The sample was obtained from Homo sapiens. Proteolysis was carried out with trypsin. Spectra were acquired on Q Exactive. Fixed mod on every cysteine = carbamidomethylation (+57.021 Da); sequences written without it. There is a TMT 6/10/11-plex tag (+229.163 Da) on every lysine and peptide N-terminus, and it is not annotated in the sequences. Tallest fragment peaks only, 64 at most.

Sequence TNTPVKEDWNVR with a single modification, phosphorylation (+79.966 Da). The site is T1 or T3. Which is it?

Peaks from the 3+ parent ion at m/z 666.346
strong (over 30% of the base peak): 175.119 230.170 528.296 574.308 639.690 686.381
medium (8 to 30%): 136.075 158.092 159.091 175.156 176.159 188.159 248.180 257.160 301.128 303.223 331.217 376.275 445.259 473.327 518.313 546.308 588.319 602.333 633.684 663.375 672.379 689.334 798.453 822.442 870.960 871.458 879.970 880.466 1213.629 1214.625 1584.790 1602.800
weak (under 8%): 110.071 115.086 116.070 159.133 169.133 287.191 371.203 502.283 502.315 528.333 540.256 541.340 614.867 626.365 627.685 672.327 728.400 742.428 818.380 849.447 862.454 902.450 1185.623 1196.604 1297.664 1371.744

Supporting ion data: b1 at 331.217 and b2 at 445.259. Fit: T3, not T1. Site assignment: T3 (TNT[Phospho]PVKEDWNVR).

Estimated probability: 0.99
Fragment annotation: {"574.308": "y4", "528.296": "b3-H3PO4", "230.170": "tag ion", "686.381": "y9++", "175.119": "y1", "445.259": "b2", "159.091": "W immonium", "663.375": "b8-H3PO4++", "331.217": "b1", "798.453": "PVKED internal", "633.684": "p-H3PO4+++", "689.334": "y5", "303.223": "a1", "301.128": "WN internal", "158.092": "y1-NH3", "602.333": "KED internal", "257.160": "y2-NH3", "588.319": "y7++", "818.380": "y6", "1371.744": "y9", "371.203": "y3-NH3", "541.340": "b6-H3PO4++"}